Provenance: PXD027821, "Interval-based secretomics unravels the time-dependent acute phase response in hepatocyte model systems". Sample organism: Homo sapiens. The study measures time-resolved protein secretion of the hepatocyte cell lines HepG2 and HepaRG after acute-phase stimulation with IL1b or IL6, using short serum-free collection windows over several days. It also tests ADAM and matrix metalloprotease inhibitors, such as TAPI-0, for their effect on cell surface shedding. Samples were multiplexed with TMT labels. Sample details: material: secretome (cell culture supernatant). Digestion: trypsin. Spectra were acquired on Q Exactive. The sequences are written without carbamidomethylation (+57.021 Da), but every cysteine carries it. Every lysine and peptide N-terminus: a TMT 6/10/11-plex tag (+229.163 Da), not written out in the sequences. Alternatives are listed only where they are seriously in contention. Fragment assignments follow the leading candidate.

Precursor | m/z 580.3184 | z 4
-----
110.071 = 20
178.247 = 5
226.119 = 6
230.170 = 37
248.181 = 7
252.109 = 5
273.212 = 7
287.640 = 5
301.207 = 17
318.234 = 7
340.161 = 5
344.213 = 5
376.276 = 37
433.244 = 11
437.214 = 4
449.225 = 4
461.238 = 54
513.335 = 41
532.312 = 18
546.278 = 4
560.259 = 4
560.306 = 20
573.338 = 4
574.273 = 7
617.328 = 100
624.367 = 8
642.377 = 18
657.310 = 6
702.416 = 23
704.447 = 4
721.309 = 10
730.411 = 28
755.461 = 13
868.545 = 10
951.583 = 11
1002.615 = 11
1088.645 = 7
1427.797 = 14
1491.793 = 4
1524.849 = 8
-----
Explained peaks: 110.071 -> immonium H, 226.119 -> internal PQ, 230.170 -> intact tag, 252.109 -> internal NH, 273.212 -> a(1)+, 301.207 -> b(1)+, 340.161 -> internal PQN, 376.276 -> y(1)+, 433.244 -> a(2)+, 437.214 -> internal PPQN, 461.238 -> b(2)+, 513.335 -> y(2)+, 532.312 -> a(3)+, 560.306 -> b(3)+, 574.273 -> internal PPQNH, 617.328 -> b(4)+, 624.367 -> y(3)-H2O+, 642.377 -> y(3)+, 702.416 -> a(5)+, 721.309 -> internal PPQNHM[Oxidation], 730.411 -> b(5)+, 755.461 -> y(4)+, 868.545 -> y(5)+, 951.583 -> y(6)-CH4SO+, 1088.645 -> y(7)-CH4SO+, 1427.797 -> y(10)-CH4SO+, 1491.793 -> y(10)+, 1524.849 -> y(11)-CH4SO+
Proposed peptide: ACVGLPPQNHM[Oxidation]LLEHK, confident
Modifications: oxidation on M11; Calculated monoisotopic mass: 2317.2441 Da; Precursor mass error: +0.2 ppm; Share of listed intensity explained: 89%; Bonds covered: 11 of 15; From protein: Inositol-3-phosphate synthase 1 (ISYNA1, Q9NPH2); Location: 492-507; Order taken from the database: P7-M11